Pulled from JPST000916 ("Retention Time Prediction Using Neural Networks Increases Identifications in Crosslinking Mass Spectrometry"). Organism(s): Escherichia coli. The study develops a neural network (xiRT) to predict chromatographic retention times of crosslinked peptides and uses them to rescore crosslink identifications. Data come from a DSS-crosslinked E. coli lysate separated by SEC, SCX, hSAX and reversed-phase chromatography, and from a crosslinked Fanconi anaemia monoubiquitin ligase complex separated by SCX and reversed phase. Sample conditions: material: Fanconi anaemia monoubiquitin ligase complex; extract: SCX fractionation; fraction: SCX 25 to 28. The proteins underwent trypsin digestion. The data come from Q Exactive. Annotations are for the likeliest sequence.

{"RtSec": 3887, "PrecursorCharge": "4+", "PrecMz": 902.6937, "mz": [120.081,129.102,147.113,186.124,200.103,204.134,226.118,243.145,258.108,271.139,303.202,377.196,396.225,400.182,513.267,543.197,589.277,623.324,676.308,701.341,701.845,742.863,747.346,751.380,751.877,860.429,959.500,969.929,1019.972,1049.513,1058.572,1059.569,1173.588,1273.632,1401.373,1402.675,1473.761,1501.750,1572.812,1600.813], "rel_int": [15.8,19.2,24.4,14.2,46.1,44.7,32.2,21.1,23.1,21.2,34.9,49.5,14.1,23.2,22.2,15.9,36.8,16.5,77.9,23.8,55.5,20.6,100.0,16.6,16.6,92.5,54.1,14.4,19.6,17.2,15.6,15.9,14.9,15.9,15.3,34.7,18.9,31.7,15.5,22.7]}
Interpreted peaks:
| m/z | ion |
|---|---|
| 377.196 | y3 +AMR |
| 589.277 | y5 +PD |
| 676.308 | y6 +S |
| 747.346 | y7 +A |
| 860.429 | y8 +I |
| 959.500 | y9 +V |
| 1058.572 | y10 +V |
| 1173.588 | y11 +D |
| 200.103 | b3 +AAG |
| 271.139 | b4 +A |
| 400.182 | b5 +E |
| 513.267 | b6 +L |
| 1273.632 | y23-H2O²⁺ |
| 243.145 | a4 |
| 186.124 | internal KG |
| 258.108 | internal GAE |
| 120.081 | imm(F) |
| 1059.569 | y10+i |
Proposed peptides: {"AAGAELVGMEDLADQIKKGEM[Oxidation]NFDVVIASPDAMR": "weak, 45%", "AAGAELVGM[Oxidation]EDLADQIKKGEMNFDVVIASPDAMR": "weak, 45%"}
Protein: Large ribosomal subunit protein uL1 (rplA, P0A7L2)
Organism: Escherichia coli
Measured neutral mass: 3606.746 Da